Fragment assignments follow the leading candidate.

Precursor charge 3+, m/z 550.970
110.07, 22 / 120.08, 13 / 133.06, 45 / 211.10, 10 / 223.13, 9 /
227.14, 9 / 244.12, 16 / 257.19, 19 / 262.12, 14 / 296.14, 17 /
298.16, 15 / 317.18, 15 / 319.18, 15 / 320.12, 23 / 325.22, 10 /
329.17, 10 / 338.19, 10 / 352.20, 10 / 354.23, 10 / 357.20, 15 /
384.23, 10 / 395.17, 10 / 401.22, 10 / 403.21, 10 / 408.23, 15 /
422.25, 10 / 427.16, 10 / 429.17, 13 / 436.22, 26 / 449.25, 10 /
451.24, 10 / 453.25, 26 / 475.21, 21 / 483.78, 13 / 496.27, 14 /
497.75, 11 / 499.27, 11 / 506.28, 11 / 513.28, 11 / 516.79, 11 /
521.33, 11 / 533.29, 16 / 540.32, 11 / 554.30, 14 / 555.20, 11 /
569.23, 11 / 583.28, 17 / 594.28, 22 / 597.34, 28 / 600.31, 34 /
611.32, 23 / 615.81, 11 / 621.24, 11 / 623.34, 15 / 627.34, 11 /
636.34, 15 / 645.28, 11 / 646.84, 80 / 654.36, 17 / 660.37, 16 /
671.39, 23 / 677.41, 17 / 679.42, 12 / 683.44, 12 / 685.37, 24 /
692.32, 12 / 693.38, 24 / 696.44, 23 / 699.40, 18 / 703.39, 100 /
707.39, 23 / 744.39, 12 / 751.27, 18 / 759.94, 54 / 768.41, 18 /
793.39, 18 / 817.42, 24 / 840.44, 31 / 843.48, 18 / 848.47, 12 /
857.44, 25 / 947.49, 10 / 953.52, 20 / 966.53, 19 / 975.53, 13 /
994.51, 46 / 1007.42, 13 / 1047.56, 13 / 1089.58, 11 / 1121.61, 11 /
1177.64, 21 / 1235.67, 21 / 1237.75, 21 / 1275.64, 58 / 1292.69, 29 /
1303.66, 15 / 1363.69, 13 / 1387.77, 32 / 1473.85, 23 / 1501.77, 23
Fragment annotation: 703.39 b13²⁺, 646.84 b12²⁺, 1275.64 b12-NH3, 759.94 b14²⁺, 994.51 b9, 133.06 y1, 600.31 b5, 1387.77 b13-H2O, 840.44 b8-NH3, 1292.69 b12, 453.25 b4, 436.22 b4-NH3, 857.44 b8, 1501.77 b14-NH3, 671.39 a6, 110.07 immonium H, 966.53 a9, 699.40 b6, 296.14 internal-ASH, 583.28 b5-NH3, 554.30 b10²⁺, 120.08 immonium F, 1089.58 b10-H2O, 497.75 b9²⁺, 211.10 b2, 338.19 internal-SHI
Top candidate: (pyro)-QVKNFVASHIANILN - confident
PTMs: cyclisation to pyroglutamate on the N-terminus
Molecular formula: C75H119N21O21
Matched intensity: 42%
Backbone bonds with an ion: 10 of 14
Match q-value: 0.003
Taxon: Homo sapiens

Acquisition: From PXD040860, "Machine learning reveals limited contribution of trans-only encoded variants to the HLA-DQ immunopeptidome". Sample from Homo sapiens. Sample details: run type: fraction series; strain: IHW09043; material: HLA-homozygous B lymphoblastoid cells; medium: RPMI with 15% fetal bovine serum and sodium pyruvate; extract: HLA-DQ-bound peptides (SPVL3 antibody affinity eluate); fraction: RP-HPLC fraction 25. No digest: the peptides were measured without adding a protease. Data acquired on TripleTOF 5600.